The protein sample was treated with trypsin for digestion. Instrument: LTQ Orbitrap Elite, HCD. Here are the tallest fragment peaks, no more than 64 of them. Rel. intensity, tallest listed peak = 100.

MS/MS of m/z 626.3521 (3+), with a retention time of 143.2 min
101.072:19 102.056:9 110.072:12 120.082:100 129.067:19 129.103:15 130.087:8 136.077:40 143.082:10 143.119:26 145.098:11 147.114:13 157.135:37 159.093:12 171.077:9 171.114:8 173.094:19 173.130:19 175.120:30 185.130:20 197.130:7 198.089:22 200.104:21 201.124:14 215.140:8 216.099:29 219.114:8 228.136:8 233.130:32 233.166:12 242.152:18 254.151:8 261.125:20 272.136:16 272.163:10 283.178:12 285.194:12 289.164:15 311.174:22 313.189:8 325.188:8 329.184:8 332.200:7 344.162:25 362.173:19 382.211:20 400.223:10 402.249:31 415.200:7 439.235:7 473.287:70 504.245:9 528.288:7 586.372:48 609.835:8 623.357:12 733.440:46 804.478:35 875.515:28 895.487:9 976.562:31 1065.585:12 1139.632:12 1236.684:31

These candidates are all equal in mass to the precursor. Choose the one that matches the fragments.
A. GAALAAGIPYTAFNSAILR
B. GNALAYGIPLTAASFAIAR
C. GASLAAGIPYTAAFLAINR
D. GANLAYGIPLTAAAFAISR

C fits best. b and y ions with a match: 4 for A, 1 for B, 15 for C and 2 for D.

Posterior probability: 0.99
What each peak is:
120.082 → F immonium
473.287 → y4
586.372 → y5
733.440 → y6
136.077 → Y immonium
157.135 → int. LA-CO
804.478 → y7
233.130 → int. PY-CO
976.562 → y9
1236.684 → y11
402.249 → y3
175.120 → y1
216.099 → b3
875.515 → y8
143.119 → int. GI-CO
344.162 → int. PYT-H2O
198.089 → b3-H2O
311.174 → b4-H2O
200.104 → int. AAG
185.130 → int. LA
382.211 → b5-H2O
261.125 → int. PY
101.072 → a2
173.130 → int. SL-CO
173.094 → int. TA
362.173 → int. PYT
129.067 → b2
242.152 → int. AGI
272.136 → y2-NH3
289.164 → y2
201.124 → int. SL
623.357 → b8-H2O
1139.632 → y10
145.098 → int. TA-CO
400.223 → b5
143.082 → int. AA
272.163 → int. ASL
504.245 → int. PYTAA
609.835 → y11-H2O^2+
171.114 → int. GI
254.151 → int. ASL-H2O
329.184 → b4
313.189 → int. LAAG
219.114 → int. AF
228.136 → int. IN
332.200 → int. AFL